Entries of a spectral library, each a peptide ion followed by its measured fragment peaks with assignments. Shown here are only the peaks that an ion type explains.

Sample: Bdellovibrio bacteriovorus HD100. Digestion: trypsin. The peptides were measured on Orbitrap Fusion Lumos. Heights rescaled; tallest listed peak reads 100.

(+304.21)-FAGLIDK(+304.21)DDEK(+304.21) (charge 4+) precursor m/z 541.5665
• 229.118, 5 = internal-ID
• 281.680, 2 = y2-H2O++
• 305.214, 17 = intact tag
• 424.288, 4 = a1+
• 451.320, 38 = y1+
• 452.283, 13 = b1+
• 523.320, 14 = b2+
• 548.336, 15 = internal-DK(+304.21)
• 562.350, 7 = y2-H2O+
• 580.340, 100 = b3+
• 621.863, 14 = y5++
• 663.364, 14 = internal-DK(+304.21)D
• 665.431, 19 = a4+
• 670.373, 7 = y6-H2O++
• 679.375, 29 = y6++
• 693.425, 78 = b4+
• 695.383, 10 = y3+
• 735.917, 6 = y7++
• 776.448, 3 = internal-IDK(+304.21)D
• 778.388, 11 = internal-DK(+304.21)DD
• 806.507, 2 = b5+
• 810.414, 9 = y4+
ID confidence: 0.99

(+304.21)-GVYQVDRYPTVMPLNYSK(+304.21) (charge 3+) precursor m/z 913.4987
• 305.215, 29 = intact tag
• 451.319, 78 = y1+
• 461.303, 27 = b2+
• 538.352, 70 = y2+
• 561.814, 35 = b7++
• 624.366, 24 = b3+
• 701.414, 52 = y3+
• 742.396, 39 = b10++
• 752.417, 66 = b4+
• 791.927, 55 = b11++
• 815.457, 57 = y4+
• 857.449, 91 = b12++
• 886.984, 53 = y12++
• 962.513, 23 = b14++
• 966.517, 59 = b6+
• 1019.535, 56 = b15++
• 1025.594, 100 = y6+
• 1101.074, 28 = b16++
• 1156.638, 23 = y7+
• 1582.850, 22 = b11+
• 1685.887, 22 = a12+
• 1713.884, 42 = b12+
ID confidence: 0.99

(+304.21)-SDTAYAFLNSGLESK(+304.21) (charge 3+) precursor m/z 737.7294
• 120.081, 38 = Imm-F
• 136.076, 32 = Imm-Y
• 202.082, 6 = internal-NS
• 228.134, 4 = internal-LN
• 259.104, 5 = internal-NSG
• 305.215, 8 = intact tag
• 451.320, 39 = y1+
• 507.273, 10 = b2+
• 538.352, 72 = y2+
• 608.320, 13 = b3+
• 649.385, 11 = y3-H2O+
• 651.364, 5 = a4+
• 667.394, 54 = y3+
• 679.357, 93 = b4+
• 780.478, 13 = y4+
• 814.424, 6 = a5+
• 837.500, 22 = y5+
• 842.420, 51 = b5+
• 885.462, 4 = a6+
• 913.458, 100 = b6+
• 924.532, 14 = y6+
• 1021.552, 5 = y7-NH3+
• 1032.531, 5 = a7+
• 1038.574, 12 = y7+
• 1060.527, 36 = b7+
• 1173.610, 10 = b8+
ID confidence: 0.99

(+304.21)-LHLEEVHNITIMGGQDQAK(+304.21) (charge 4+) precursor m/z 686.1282
• 244.092, 12 = internal-QD
• 358.135, 7 = internal-GGQD
• 418.297, 15 = b1+
• 426.236, 19 = b8+++
• 451.319, 79 = y1+
• 463.766, 16 = b5++
• 463.930, 8 = b9+++
• 497.613, 18 = b10+++
• 513.300, 11 = b6++
• 522.356, 71 = y2+
• 581.829, 35 = b7++
• 633.387, 19 = y3-NH3+
• 638.850, 70 = b8++
• 650.414, 14 = y3+
• 695.392, 50 = b9++
• 736.910, 100 = b10-H2O++
• 745.916, 38 = b10++
• 765.441, 14 = y4+
• 793.451, 31 = b11-H2O++
• 802.458, 15 = b11++
• 867.977, 10 = b12++
• 896.487, 7 = b13++
• 926.523, 14 = b5+
• 1025.593, 24 = b6+
ID confidence: 0.99

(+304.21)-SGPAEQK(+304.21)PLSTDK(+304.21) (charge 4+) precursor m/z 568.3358
• 183.149, 28 = internal-PL-CO
• 211.144, 11 = internal-PL
• 298.175, 8 = internal-PLS
• 305.214, 66 = intact tag
• 392.246, 14 = b1+
• 449.267, 90 = b2+
• 451.319, 47 = y1+
• 482.784, 17 = y6++
• 561.369, 12 = internal-QK(+304.21)
• 566.346, 34 = y2+
• 589.361, 16 = a4+
• 617.357, 84 = b4+
• 645.367, 8 = b7-NH3++
• 653.883, 100 = b7++
• 667.393, 30 = y3+
• 698.936, 9 = y7++
• 718.404, 19 = a5+
• 746.399, 42 = b5+
• 754.424, 61 = y4+
• 867.507, 10 = y5+
• 874.460, 14 = b6+
• 964.562, 37 = y6+
ID confidence: 0.99